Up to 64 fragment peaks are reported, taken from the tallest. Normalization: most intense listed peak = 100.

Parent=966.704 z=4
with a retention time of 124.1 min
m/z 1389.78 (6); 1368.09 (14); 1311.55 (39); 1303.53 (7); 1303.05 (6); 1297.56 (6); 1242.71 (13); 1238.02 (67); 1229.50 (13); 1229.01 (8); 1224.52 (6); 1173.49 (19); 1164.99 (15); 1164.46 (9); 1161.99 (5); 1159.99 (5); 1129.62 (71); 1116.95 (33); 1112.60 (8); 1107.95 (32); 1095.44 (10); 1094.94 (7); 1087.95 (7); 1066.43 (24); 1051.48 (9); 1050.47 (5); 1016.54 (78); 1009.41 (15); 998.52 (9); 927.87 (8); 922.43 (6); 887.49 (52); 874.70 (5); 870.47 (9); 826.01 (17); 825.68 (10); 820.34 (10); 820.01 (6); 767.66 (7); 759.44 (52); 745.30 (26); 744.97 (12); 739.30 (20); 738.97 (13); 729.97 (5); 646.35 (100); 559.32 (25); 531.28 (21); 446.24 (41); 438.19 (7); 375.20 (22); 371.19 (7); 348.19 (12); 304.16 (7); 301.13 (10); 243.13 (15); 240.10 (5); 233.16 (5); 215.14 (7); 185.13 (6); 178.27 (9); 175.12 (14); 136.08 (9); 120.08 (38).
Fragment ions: 175.12 y1 +R, 304.16 y2 +E, 375.20 y3 +A, 446.24 y4 +A, 559.32 y5 +I, 646.35 y6 +S, 759.44 y7 +L, 887.49 y8 +Q, 1016.54 y9 +E, 1129.62 y10 +I, 1242.71 y11 +I, 1389.78 y12 +F, 301.13 b2 +YH, 438.19 b3 +H, 927.87 b15 2+, 1009.41 b16 2+ +Y, 1066.43 b17 2+ +N, 1116.95 b18 2+ +T, 744.97 b18 3+, 1173.49 b19 2+ +L, 1238.02 b20 2+ +E, 825.68 b20 3+, 1311.55 b21 2+ +F, 874.70 b21 3+, 1368.09 b22 2+ +I, 870.47 y8-NH3, 998.52 y9-H2O, 1112.60 y10-NH3, 820.34 b6-NH3, 1107.95 b18-H2O 2+, 1164.99 b19-NH3 2+, 1229.01 b20-H2O 2+, 1229.50 b20-NH3 2+, 185.13 internal IA, 215.14 internal TL, 243.13 internal LE, 371.19 internal IEQ, 120.08 Imm-F, 136.08 Imm-Y, 745.30 b18 3+ isotope, 826.01 b20 3+ isotope
Best match: YHHND(cam)ISNDSQSHFDYNTLEFIIEQLSIAAER
Confidence: very weak
Next best: YHHNDISND(cam)SQSHFDYNTLEFIIEQLSIAAER (very weak); YHH(cam)NDISNDSQSHFDYNTLEFIIEQLSIAAER (very weak); YHHNDISNDSQSH(cam)FDYNTLEFIIEQLSIAAER (very weak)
Observed mass: 3862.787 Da

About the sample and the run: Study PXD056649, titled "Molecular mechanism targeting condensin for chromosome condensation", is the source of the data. The sample was obtained from Saccharomyces cerevisiae. Recorded for this sample: material: recombinant Sgo1 (350-590) with Ycg1 (6-932, delta 499-555)-Brn1 (384-529); treatment: BS3 crosslinking; extract: gel band, trypsin digest. Proteolysis: trypsin. Data acquired on Orbitrap Fusion Lumos.